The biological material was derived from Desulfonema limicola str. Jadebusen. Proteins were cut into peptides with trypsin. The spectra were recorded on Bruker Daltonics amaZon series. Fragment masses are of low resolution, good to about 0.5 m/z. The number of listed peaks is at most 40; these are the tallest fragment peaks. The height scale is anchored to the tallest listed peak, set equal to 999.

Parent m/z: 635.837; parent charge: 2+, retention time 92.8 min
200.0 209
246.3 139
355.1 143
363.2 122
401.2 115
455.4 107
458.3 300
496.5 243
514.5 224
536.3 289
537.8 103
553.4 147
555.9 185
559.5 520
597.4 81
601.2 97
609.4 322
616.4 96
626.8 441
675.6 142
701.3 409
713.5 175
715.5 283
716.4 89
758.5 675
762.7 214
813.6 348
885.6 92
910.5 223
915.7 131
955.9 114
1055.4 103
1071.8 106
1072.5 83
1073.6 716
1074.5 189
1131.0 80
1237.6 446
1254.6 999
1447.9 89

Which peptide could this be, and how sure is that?
LLEVTGVTPDAR, probability 0.99

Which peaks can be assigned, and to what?
246.3: y2
458.3: y4
559.5: y5
715.5: y7
915.7: y9
455.4: b4
813.6: b8
910.5: b9
626.8: prec-H2O++
716.4: y7 M+1

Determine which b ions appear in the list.
b4, b8 and b9.

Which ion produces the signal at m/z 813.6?
m/z 813.6 is assigned as b8, that is, the first 8 residues (LLEVTGVT), charge 1+.

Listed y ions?
y2, y4, y5, y7 and y9.